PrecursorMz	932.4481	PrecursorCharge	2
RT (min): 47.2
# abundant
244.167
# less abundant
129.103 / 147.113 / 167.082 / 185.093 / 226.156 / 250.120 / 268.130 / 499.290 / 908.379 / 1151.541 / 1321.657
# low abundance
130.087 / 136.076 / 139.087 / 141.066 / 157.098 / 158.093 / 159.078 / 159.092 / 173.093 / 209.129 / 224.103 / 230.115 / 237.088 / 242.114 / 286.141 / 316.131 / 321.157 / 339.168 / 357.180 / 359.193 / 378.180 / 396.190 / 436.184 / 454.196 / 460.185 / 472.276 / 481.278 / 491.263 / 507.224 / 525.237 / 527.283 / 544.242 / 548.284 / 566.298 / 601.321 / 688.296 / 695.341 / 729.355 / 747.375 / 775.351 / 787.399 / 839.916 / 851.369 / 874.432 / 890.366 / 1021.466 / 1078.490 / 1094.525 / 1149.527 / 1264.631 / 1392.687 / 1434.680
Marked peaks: 147.113 -> y1, 244.167 -> y2, 359.193 -> y3, 472.276 -> y4, 601.321 -> y5, 787.399 -> y6, 874.432 -> y7, 1094.525 -> y9, 1151.541 -> y10, 1264.631 -> y11, 1321.657 -> y12, 1392.687 -> y13, 747.375 -> y14 2+, 129.103 -> y1-H2O, 130.087 -> y1-NH3, 226.156 -> y2-H2O, 454.196 -> b5-H2O, 525.237 -> b6-H2O, 695.341 -> b8-H2O, 159.078 -> a2, 157.098 -> int(PS-CO), 167.082 -> int(PS-H2O), 173.093 -> int(TA), 185.093 -> int(PS), 230.115 -> int(TAG), 268.130 -> int(PST-H2O), 286.141 -> int(PST), 316.131 -> int(WE), 357.180 -> int(APST), 460.185 -> int(GSWE), 527.283 -> int(PSTAGL), 544.242 -> int(WEID), 136.076 -> immonium Y, 159.092 -> immonium W
Ranking:
- N[+0.9840]APSTAGLGYGSWEIDPK - 95%
Mods: deamidation on N1
Calculated monoisotopic mass: 1862.8687 Da
Explained intensity: 67%
From protein: Tyrosine-protein kinase BTK (BTK, Q06187)
Residues: 383-400
Measured neutral mass: 1862.882 Da
Order not shown by the fragments: N1-S4, Y10-G11

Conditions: The sample under study is from Homo sapiens. The sample was digested using trypsin. Fragmentation | HCD.